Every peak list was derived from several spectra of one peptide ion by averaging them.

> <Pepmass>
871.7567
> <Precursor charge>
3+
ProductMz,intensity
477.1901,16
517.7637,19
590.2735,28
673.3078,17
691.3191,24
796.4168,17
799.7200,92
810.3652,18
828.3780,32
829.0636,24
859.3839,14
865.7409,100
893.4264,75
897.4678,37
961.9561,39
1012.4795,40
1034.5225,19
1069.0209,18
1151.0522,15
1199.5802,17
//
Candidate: ESPYLTHPVFNMYHTEHELLR
Match probability: 0.90
Next best: -
Calculated monoisotopic mass: 2612.2482 Da | Explained intensity: 89%
Interpreted peaks:
b4: 477.1901
y8 2+: 517.7637
b5: 590.2735
b6-H2O: 673.3078
b6: 691.3191
y6: 796.4168
y19 3+: 799.7200
b7-H2O: 810.3652
b7: 828.3780
precursor-H2O 3+: 865.7409
y14 2+: 893.4264
y7: 897.4678
y15 2+: 961.9561
y16 2+: 1012.4795
y8: 1034.5225
y17 2+: 1069.0209

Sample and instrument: The origin of the sample is Zea mays. Frag. method: CID.